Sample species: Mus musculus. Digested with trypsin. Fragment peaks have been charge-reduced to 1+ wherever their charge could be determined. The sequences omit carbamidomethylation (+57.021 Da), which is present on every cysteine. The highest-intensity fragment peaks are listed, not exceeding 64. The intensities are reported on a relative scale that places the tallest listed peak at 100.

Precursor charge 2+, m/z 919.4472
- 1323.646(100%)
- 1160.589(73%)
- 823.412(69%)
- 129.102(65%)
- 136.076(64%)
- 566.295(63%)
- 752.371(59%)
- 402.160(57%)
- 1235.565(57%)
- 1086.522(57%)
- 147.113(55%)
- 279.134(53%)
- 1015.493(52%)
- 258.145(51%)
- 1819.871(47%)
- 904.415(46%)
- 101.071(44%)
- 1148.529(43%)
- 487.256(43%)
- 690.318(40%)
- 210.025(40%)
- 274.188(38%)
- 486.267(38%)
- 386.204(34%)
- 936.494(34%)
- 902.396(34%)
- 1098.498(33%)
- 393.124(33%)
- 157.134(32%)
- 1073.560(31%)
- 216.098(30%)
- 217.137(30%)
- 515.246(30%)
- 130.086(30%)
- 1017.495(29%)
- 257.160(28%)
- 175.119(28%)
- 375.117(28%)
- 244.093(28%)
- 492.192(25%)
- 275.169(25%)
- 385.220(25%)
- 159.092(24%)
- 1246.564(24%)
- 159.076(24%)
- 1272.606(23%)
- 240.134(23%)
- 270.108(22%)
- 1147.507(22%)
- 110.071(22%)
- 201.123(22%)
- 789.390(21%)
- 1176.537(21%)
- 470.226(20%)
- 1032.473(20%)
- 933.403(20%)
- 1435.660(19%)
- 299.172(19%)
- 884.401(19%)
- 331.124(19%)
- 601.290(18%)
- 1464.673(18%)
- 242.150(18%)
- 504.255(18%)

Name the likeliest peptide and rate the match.
ASQSISDFLHWYQQK, high

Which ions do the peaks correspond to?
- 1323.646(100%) [unassigned]
- 1160.589(73%) [unassigned]
- 823.412(69%) [unassigned]
- 129.102(65%) [y1-18]
- 136.076(64%) [imm(Y)]
- 566.295(63%) [y4]
- 752.371(59%) [y5]
- 402.160(57%) [unassigned]
- 1235.565(57%) [unassigned]
- 1086.522(57%) [b10]
- 147.113(55%) [y1]
- 279.134(53%) [unassigned]
- 1015.493(52%) [unassigned]
- 258.145(51%) [y2-17]
- 1819.871(47%) [unassigned]
- 904.415(46%) [unassigned]
- 101.071(44%) [imm(Q)]
- 1148.529(43%) [unassigned]
- 487.256(43%) [b5]
- 690.318(40%) [unassigned]
- 210.025(40%) [unassigned]
- 274.188(38%) [unassigned]
- 486.267(38%) [unassigned]
- 386.204(34%) [y3-17]
- 936.494(34%) [unassigned]
- 902.396(34%) [unassigned]
- 1098.498(33%) [unassigned]
- 393.124(33%) [unassigned]
- 157.134(32%) [unassigned]
- 1073.560(31%) [unassigned]
- 216.098(30%) [unassigned]
- 217.137(30%) [unassigned]
- 515.246(30%) [unassigned]
- 130.086(30%) [y1-17]
- 1017.495(29%) [unassigned]
- 257.160(28%) [y2-18]
- 175.119(28%) [unassigned]
- 375.117(28%) [unassigned]
- 244.093(28%) [unassigned]
- 492.192(25%) [unassigned]
- 275.169(25%) [y2]
- 385.220(25%) [y3-18]
- 159.092(24%) [imm(W)]
- 1246.564(24%) [unassigned]
- 159.076(24%) [b2]
- 1272.606(23%) [b11]
- 240.134(23%) [unassigned]
- 270.108(22%) [b3-17]
- 1147.507(22%) [unassigned]
- 110.071(22%) [imm(H)]
- 201.123(22%) [unassigned]
- 789.390(21%) [unassigned]
- 1176.537(21%) [unassigned]
- 470.226(20%) [b5-17]
- 1032.473(20%) [unassigned]
- 933.403(20%) [unassigned]
- 1435.660(19%) [b12]
- 299.172(19%) [unassigned]
- 884.401(19%) [unassigned]
- 331.124(19%) [unassigned]
- 601.290(18%) [unassigned]
- 1464.673(18%) [unassigned]
- 242.150(18%) [unassigned]
- 504.255(18%) [unassigned]

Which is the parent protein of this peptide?
Anti-HIV-1 reverse transcriptase single-chain variable (Igkv5-39, Q65ZI1), residues 26 to 40.